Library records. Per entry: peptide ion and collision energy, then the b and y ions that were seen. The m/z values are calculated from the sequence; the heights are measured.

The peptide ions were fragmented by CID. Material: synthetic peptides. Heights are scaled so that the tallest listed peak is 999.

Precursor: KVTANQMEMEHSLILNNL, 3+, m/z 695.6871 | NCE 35
228.171 ... 16 b2
246.145 ... 35 y2
321.682 ... 6 b6++
329.218 ... 1 b3
360.188 ... 74 y3
387.202 ... 3 b7++
400.255 ... 3 b4
462.269 ... 3 y8++
473.272 ... 134 y4
514.298 ... 7 b5
517.244 ... 12 b9++
526.790 ... 7 y9++
581.765 ... 40 b10++
586.356 ... 58 y5
592.311 ... 7 y10++
642.357 ... 20 b6
650.295 ... 35 b11++
656.832 ... 14 y11++
722.352 ... 8 y12++
750.353 ... 220 b13++
773.397 ... 18 b7
786.381 ... 9 y13++
786.472 ... 9 y7
806.895 ... 999 b14++
843.403 ... 12 y14++
863.437 ... 909 b15++
902.440 ... 12 b8
920.458 ... 476 b16++
923.531 ... 10 y8
929.445 ... 32 y16++
977.480 ... 544 b17++
1033.480 ... 4 b9
1052.573 ... 4 y9
1162.523 ... 7 b10
1183.614 ... 1 y10
1299.582 ... 1 b11
1386.614 ... 2 b12
1443.697 ... 1 y12

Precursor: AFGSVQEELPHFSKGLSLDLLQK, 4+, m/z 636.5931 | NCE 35
219.113 ... 35 b2
251.173 ... 2 y4++
275.171 ... 2 y2
276.134 ... 9 b3
363.166 ... 9 b4
365.229 ... 1 y6++
372.233 ... 5 y10+++
388.255 ... 4 y3
401.243 ... 3 y11+++
408.745 ... 3 y7++
450.266 ... 2 y12+++
462.235 ... 12 b5
465.287 ... 4 y8++
495.952 ... 19 y13+++
501.340 ... 40 y4
519.928 ... 4 b14+++
528.303 ... 32 y14+++
557.845 ... 10 y10++
565.998 ... 65 y15+++
576.630 ... 13 b16+++
590.293 ... 11 b6
601.361 ... 16 y11++
609.012 ... 113 y16+++
643.335 ... 2 b18+++
674.895 ... 11 y12++
681.678 ... 8 b19+++
694.713 ... 90 y18+++
715.341 ... 6 b13++
719.336 ... 7 b7
719.372 ... 7 b20+++
727.735 ... 97 y19+++
729.451 ... 17 y6
743.425 ... 21 y13++
757.067 ... 136 b21+++
775.753 ... 999 y21+++
779.388 ... 7 b14++
791.951 ... 62 y14++
807.899 ... 3 b15++
816.483 ... 20 y7
824.776 ... 48 y22+++
848.378 ... 26 b8
848.493 ... 26 y15++
864.441 ... 5 b16++
913.015 ... 28 y16++
929.567 ... 2 y8
961.463 ... 3 b9
964.499 ... 2 b18++
977.536 ... 40 y17++
986.588 ... 7 y9
1022.013 ... 1 b19++
1041.565 ... 12 y18++
1058.515 ... 1 b10
1091.099 ... 5 y19++
1114.683 ... 1 y10
1134.615 ... 1 y20++
1135.097 ... 1 b21++
1195.574 ... 1 b11
1199.126 ... 1 b22++
1348.783 ... 1 y12
1429.675 ... 1 b13

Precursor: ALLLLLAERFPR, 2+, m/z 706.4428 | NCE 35
272.172 ... 103 y2
298.213 ... 274 b3
388.214 ... 14 y6++
411.297 ... 206 b4
419.240 ... 232 y3
444.756 ... 33 y7++
497.326 ... 45 b9++
501.298 ... 46 y8++
524.381 ... 236 b5
557.840 ... 154 y9++
570.861 ... 999 b10++
575.341 ... 640 y4
614.382 ... 118 y10++
619.387 ... 65 b11++
637.465 ... 116 b6
670.924 ... 146 y11++
708.502 ... 6 b7
775.421 ... 111 y6
837.544 ... 90 b8
888.505 ... 133 y7
993.646 ... 189 b9
1001.589 ... 79 y8
1114.673 ... 28 y9
1140.714 ... 171 b10
1227.757 ... 13 y10
1237.767 ... 65 b11

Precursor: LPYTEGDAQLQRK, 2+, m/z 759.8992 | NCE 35
303.214 ... 45 y2
372.230 ... 11 y6++
374.207 ... 58 b3
431.272 ... 64 y3
458.254 ... 37 y8++
475.255 ... 39 b4
522.775 ... 15 y9++
544.357 ... 111 y4
573.299 ... 135 y10++
604.298 ... 75 b5
654.831 ... 401 y11++
661.319 ... 22 b6
672.415 ... 95 y5
686.846 ... 122 b12++
703.357 ... 999 y12++
743.452 ... 619 y6
776.346 ... 248 b7
847.383 ... 17 b8
858.479 ... 76 y7
915.501 ... 386 y8
975.442 ... 39 b9
1044.543 ... 187 y9
1088.526 ... 27 b10
1145.591 ... 259 y10
1216.584 ... 19 b11
1308.654 ... 147 y11
1372.686 ... 23 b12
1405.707 ... 9 y12

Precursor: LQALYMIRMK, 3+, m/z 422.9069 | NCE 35
147.113 ... 9 y1
242.150 ... 151 b2
274.173 ... 5 y4++
278.153 ... 6 y2
313.187 ... 24 b3
339.693 ... 23 y5++
421.225 ... 1 y6++
426.271 ... 1 b4
434.254 ... 15 y3
477.767 ... 89 y7++
513.285 ... 999 y8++
547.338 ... 35 y4
560.804 ... 2 b9++
577.315 ... 329 y9++
589.334 ... 7 b5
678.379 ... 17 y5
720.375 ... 3 b6
833.459 ... 1 b7
841.442 ... 14 y6
954.526 ... 1 y7
989.560 ... 1 b8

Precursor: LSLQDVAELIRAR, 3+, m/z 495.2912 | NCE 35
175.119 ... 4 y1
201.123 ... 222 b2
246.156 ... 2 y2
258.174 ... 4 y4++
314.207 ... 41 b3
314.716 ... 41 y5++
379.238 ... 38 y6++
402.257 ... 3 y3
414.756 ... 198 y7++
442.266 ... 61 b4
464.290 ... 263 y8++
515.341 ... 1 y4
521.804 ... 985 y9++
557.293 ... 36 b5
585.833 ... 789 y10++
619.859 ... 1 b11++
628.425 ... 6 y5
655.377 ... 2 b12++
656.361 ... 13 b6
685.891 ... 999 y12++
727.398 ... 4 b7
757.468 ... 1 y6
828.505 ... 1 y7
856.441 ... 3 b8
927.573 ... 1 y8
969.525 ... 1 b9
1082.609 ... 1 b10

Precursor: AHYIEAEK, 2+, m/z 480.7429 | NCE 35
147.113 ... 15 y1
209.103 ... 425 b2
243.129 ... 1 b4++
276.155 ... 10 y2
295.163 ... 1 y5++
307.650 ... 1 b5++
347.193 ... 87 y3
372.167 ... 180 b3
376.695 ... 1 y6++
407.690 ... 2 b7++
445.224 ... 373 y7++
476.235 ... 2 y4
485.251 ... 6 b4
589.319 ... 216 y5
614.293 ... 70 b5
685.330 ... 32 b6
752.383 ... 999 y6
814.373 ... 79 b7
889.441 ... 4 y7

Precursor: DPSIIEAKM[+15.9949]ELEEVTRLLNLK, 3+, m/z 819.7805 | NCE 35
244.166 ... 16 y4++
260.197 ... 39 y2
300.119 ... 124 b3
374.240 ... 113 y3
413.203 ... 97 b4
429.282 ... 44 y7++
478.816 ... 116 y8++
487.324 ... 57 y4
501.252 ... 27 b9++
526.287 ... 173 b5
543.338 ... 261 y9++
565.774 ... 68 b10++
600.408 ... 64 y5
607.859 ... 36 y10++
622.316 ... 38 b11++
655.330 ... 249 b6
664.401 ... 197 y11++
686.837 ... 51 b12++
726.367 ... 184 b7
728.922 ... 180 y12++
751.358 ... 94 b13++
756.509 ... 191 y6
800.892 ... 111 b14++
802.440 ... 790 y13++
851.416 ... 49 b15++
854.462 ... 81 b8
857.557 ... 152 y7
866.487 ... 269 y14++
902.006 ... 667 y15++
929.467 ... 79 b16++
956.625 ... 107 y8
966.527 ... 999 y16++
1001.497 ... 44 b9
1042.551 ... 160 b18++
1079.611 ... 356 y18++
1085.668 ... 90 y9
1099.572 ... 373 b19++
1130.540 ... 52 b10
1156.114 ... 59 b20++
1171.654 ... 29 y20++
1214.710 ... 45 y10
1243.624 ... 22 b11
1327.794 ... 18 y11
1372.667 ... 21 b12
1456.837 ... 9 y12
1501.709 ... 11 b13
1603.872 ... 4 y13
1731.967 ... 1 y14

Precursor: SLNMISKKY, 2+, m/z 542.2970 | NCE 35
182.081 ... 108 y1
201.123 ... 140 b2
263.155 ... 5 y4++
310.176 ... 255 y2
315.166 ... 286 b3
319.697 ... 5 y5++
385.217 ... 30 y6++
438.271 ... 105 y3
442.239 ... 999 y7++
446.207 ... 241 b4
451.760 ... 140 b8++
498.781 ... 116 y8++
525.303 ... 505 y4
559.291 ... 140 b5
638.387 ... 504 y5
646.323 ... 65 b6
769.428 ... 292 y6
774.418 ... 77 b7
883.471 ... 489 y7
902.513 ... 241 b8
996.555 ... 1 y8

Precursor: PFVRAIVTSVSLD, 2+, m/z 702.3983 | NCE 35
245.128 ... 19 b2
247.129 ... 74 y2
334.161 ... 165 y3
342.713 ... 9 b6++
344.197 ... 22 b3
392.247 ... 22 b7++
433.229 ... 77 y4
442.771 ... 42 b8++
486.287 ... 102 b9++
500.298 ... 68 b4
520.261 ... 175 y5
535.821 ... 155 b10++
579.338 ... 654 b11++
621.309 ... 428 y6
635.880 ... 186 b12++
684.419 ... 569 b6
720.377 ... 116 y7
783.488 ... 769 b7
833.461 ... 17 y8
884.535 ... 386 b8
904.499 ... 15 y9
971.567 ... 211 b9
1060.600 ... 36 y10
1070.636 ... 999 b10
1157.668 ... 256 b11
1159.668 ... 42 y11
1270.752 ... 3 b12
1306.737 ... 1 y12